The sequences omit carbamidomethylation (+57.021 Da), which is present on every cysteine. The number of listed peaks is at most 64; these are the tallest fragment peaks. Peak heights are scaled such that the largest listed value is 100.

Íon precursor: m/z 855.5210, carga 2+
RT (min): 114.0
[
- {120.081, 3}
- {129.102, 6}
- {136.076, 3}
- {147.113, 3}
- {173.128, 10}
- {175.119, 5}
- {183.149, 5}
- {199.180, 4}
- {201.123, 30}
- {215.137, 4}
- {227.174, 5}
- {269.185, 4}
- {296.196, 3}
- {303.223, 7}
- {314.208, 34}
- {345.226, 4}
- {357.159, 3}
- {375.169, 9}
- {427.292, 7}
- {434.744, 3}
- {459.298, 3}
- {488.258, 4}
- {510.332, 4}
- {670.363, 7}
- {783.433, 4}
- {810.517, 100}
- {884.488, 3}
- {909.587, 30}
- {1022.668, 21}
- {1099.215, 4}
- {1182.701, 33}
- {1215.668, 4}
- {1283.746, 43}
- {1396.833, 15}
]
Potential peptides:
* SLLLTCLVPAALLGLR	high
Formula: C78H140N20O20S
Precursor error: +0.1 ppm
Source protein: N-acetylaspartate synthetase (NAT8L, Q8N9F0)
Residues: 134-149
Measured neutral mass: 1709.027 Da
Residues whose order the peaks leave open: S1-L2, P9-L13, G14-L15
Peaks accounted for:
mz,ion
175.119,y1
345.226,y3
810.517,y8
909.587,y9
1022.668,y10
1182.701,y11
1283.746,y12
1396.833,y13
201.123,b2
314.208,b3
427.292,b4
296.196,b3-H2O
510.332,b5-H2O
670.363,b6-H2O
783.433,b7-H2O
173.128,a2
199.180,internal LL-CO
215.137,internal LT
227.174,internal LL
357.159,internal LTC-H2O
375.169,internal LTC

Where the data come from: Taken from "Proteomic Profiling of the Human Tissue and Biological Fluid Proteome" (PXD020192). Sampled organism(s): Homo sapiens. Recorded for this sample: material: medulla oblongata; clinical group: normal. Proteins were subjected to digestion with trypsin. The spectra come from Q Exactive HF, and fragmentation was by HCD.